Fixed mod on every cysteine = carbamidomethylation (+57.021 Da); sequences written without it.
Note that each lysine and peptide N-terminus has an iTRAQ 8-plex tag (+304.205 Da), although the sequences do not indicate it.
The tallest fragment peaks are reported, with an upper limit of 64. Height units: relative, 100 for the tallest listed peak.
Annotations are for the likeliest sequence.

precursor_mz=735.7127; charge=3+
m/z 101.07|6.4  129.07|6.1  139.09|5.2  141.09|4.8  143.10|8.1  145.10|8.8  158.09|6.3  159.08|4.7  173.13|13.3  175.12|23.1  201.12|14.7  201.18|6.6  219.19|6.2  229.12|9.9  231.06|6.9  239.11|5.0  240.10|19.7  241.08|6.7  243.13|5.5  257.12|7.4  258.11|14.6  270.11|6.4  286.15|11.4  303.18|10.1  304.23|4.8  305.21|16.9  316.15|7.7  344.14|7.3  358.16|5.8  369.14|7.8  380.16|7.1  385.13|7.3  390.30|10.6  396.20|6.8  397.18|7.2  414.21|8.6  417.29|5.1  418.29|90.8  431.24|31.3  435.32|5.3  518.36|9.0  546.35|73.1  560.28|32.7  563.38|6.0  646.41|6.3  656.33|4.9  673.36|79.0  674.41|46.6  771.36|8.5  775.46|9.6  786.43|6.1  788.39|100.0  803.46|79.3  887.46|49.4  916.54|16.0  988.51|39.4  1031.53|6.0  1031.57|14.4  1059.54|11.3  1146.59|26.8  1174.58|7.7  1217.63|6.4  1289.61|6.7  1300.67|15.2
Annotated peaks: 175.12 -> y1 +R | 303.18 -> y2 +Q | 431.24 -> y3 +Q | 560.28 -> y4 +E | 673.36 -> y5 +L | 788.39 -> y6 +D | 887.46 -> y7 +V | 988.51 -> y8 +T | 1059.54 -> y9 +A | 1174.58 -> y10 +D | 1289.61 -> y11 +D | 418.29 -> b1 +L | 546.35 -> b2 +Q | 674.41 -> b3 +Q | 803.46 -> b4 +E | 916.54 -> b5 +L | 1031.57 -> b6 +D | 1146.59 -> b7 +D | 1217.63 -> b8 +A | 158.09 -> y1-17 | 286.15 -> y2-17 | 414.21 -> y3-17 | 656.33 -> y5-17 | 771.36 -> y6-17 | 786.43 -> b4-17 | 1300.67 -> b9-18 | 390.30 -> a1 | 518.36 -> a2 | 646.41 -> a3 | 775.46 -> a4 | 173.13 -> TV-28 internal | 201.12 -> TV internal | 229.12 -> LD internal | 231.06 -> DD internal | 240.10 -> QE-18 internal | 243.13 -> EL internal | 257.12 -> QQ internal | 258.11 -> QE internal | 316.15 -> TVD internal | 344.14 -> LDD internal | 358.16 -> ELD internal | 101.07 -> Imm-Q
Suggested sequence: LQQELDDATVDLEQQR (high, 99%)
Chemical formula: C85[13C]7H153N26[15N]O35
Error: -2.9 ppm
Explained intensity: 87%
Backbone bonds with an ion: 15 of 15
From protein: Myosin heavy chain 14 (MYH14, A0ABI8A7B1)
Position in protein: 1393-1408
Species: Felis catus

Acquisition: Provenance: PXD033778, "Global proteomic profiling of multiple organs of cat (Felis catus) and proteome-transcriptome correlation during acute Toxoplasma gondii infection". The specimen is from Felis catus. Sample details: time: 7 days post-infection. The sample was digested using trypsin. Note that the instrument was TripleTOF 5600.